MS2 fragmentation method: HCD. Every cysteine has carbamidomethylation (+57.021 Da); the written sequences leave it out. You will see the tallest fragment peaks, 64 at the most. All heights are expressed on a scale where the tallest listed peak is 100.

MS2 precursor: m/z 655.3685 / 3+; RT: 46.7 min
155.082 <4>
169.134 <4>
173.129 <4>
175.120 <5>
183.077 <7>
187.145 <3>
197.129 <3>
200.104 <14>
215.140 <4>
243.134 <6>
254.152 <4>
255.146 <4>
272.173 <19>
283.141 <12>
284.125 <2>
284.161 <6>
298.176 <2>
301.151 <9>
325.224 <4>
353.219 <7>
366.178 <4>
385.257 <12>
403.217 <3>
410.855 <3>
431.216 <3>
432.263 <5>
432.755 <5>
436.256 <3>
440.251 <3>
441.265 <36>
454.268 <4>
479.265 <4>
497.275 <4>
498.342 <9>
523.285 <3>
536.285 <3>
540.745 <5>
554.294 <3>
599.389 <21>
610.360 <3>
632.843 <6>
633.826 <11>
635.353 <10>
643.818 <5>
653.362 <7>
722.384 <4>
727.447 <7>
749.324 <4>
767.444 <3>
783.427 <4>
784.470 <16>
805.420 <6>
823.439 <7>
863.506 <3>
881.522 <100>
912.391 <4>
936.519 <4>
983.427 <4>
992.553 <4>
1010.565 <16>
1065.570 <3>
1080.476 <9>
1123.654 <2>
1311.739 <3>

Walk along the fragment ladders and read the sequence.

Precursor: m/z 655.3685; charge: 3+; neutral mass: 1963.084 Da.

y series, read from the C-terminus, starting from water plus a proton (19.018):
y1 175.120: +156.102 = R
y2 272.173: +97.053 = P
y3 385.257: +113.084 = L/I
y4 498.342: +113.085 = L/I
y5 599.389: +101.047 = T
y6 727.447: +128.058 = Q
y7 784.470: +57.023 = G
y8 881.522: +97.052 = P
y9 1010.565: +129.043 = E
y10 1123.654: +113.089 = L/I
y12 1311.739: +188.085 = a gap that fits S + T (order open)
What is left from the last y ion to MH+: 652.35 = a gap, left open

The b ions, taken from the N-terminus, build up from a proton (1.007):
b2 200.104: +199.097 = a gap that fits A + Q (order open)
b3 301.151: +101.047 = T
b5 497.275: +196.124 = a gap that fits P + V (order open)
b6 554.294: +57.019 = G
b7 653.362: +99.068 = V

Result: [gap 199.097]T[gap 196.124]GV[gap 188.085]LEPGQTLLPR, incomplete where a mass is shown. Each L may be isoleucine.

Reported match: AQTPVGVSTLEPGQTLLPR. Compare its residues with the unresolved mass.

199.097 Da is AQ, whose residues add up to 199.096.
196.124 Da is PV, whose residues add up to 196.121.
188.085 Da is ST, whose residues add up to 188.080.
The whole peptide comes to 1963.074 Da, against 1963.084 measured.

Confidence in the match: 99%
Peak annotations: y1+ at 175.120, y2+ at 272.173, y3+ at 385.257, y4+ at 498.342, y5+ at 599.389, y6+ at 727.447, y7+ at 784.470, y8+ at 881.522, y8++ at 441.265, y9+ at 1010.565, y10+ at 1123.654, y12+ at 1311.739, b2+ at 200.104, b3+ at 301.151, b5+ at 497.275, b6+ at 554.294, b7+ at 653.362, y2-NH3+ at 255.146, y7-NH3+ at 767.444, y8-H2O+ at 863.506, y8-H2O++ at 432.263, y8-NH3++ at 432.755, y9-H2O+ at 992.553, b2-NH3+ at 183.077, b3-H2O+ at 283.141, b3-NH3+ at 284.125, b5-H2O+ at 479.265, b6-H2O+ at 536.285, b7-H2O+ at 635.353, b8-H2O+ at 722.384, b9-H2O+ at 823.439, b10-H2O+ at 936.519, b11-H2O+ at 1065.570, PG internal at 155.082, PV-CO internal at 169.134, TL-CO internal at 187.145, PV internal at 197.129, TL internal at 215.140, LE internal at 243.134, PVG internal at 254.152, TPV internal at 298.176, PVGV internal at 353.219, STLE internal at 431.216, PVGVS internal at 440.251, PGQTLL internal at 610.360